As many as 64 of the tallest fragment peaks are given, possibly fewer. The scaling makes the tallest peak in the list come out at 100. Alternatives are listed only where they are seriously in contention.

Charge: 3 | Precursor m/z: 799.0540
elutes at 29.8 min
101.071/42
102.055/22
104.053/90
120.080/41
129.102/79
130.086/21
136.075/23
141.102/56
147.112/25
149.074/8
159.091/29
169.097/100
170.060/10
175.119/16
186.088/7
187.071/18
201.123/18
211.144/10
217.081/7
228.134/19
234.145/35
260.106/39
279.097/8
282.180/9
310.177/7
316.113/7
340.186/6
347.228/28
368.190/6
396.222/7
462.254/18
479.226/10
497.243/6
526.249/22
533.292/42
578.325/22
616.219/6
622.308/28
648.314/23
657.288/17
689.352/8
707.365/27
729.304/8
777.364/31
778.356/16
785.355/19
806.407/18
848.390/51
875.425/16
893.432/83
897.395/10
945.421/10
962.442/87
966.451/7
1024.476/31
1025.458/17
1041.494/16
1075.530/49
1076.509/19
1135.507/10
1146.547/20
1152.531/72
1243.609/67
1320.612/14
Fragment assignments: [(147.112, "y1"), (234.145, "y2"), (347.228, "y3"), (462.254, "y4"), (533.292, "y5"), (648.314, "y6"), (777.364, "y7"), (848.390, "y8"), (962.442, "y9"), (1075.530, "y10"), (1146.547, "y11"), (1243.609, "y12"), (622.308, "y12^2+"), (368.190, "b3"), (578.325, "b5"), (707.365, "b6"), (893.432, "b8"), (1024.476, "b9"), (1152.531, "b10"), (1320.612, "b12"), (129.102, "y1-H2O"), (130.086, "y1-NH3"), (945.421, "y9-NH3"), (689.352, "b6-H2O"), (875.425, "b8-H2O"), (1135.507, "b10-NH3"), (141.102, "internal PA-CO"), (169.097, "internal PA"), (186.088, "internal NA"), (187.071, "internal EG"), (201.123, "internal LS"), (211.144, "internal PL"), (228.134, "internal IN"), (260.106, "internal MQ"), (282.180, "internal PAI"), (316.113, "internal EGE"), (340.186, "internal PLE"), (396.222, "internal PAIN"), (526.249, "internal PLEGE"), (657.288, "internal PLEGEM"), (101.071, "Q immonium"), (102.055, "E immonium"), (104.053, "M immonium")]
Matches:
1. (pyro)-QQKPLEGEMQPAINAEDADLSK (99%)
Modifications: cyclisation to pyroglutamate on the N-terminus
Elemental formula: C101H163N27O38S
Precursor error: +1.2 ppm
From protein: A-kinase anchor protein 5 (AKAP5, P24588)
Position in protein: 97-118
Species: Homo sapiens

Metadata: Sample: Homo sapiens. Proteolysis: trypsin. Fragmentation used: HCD.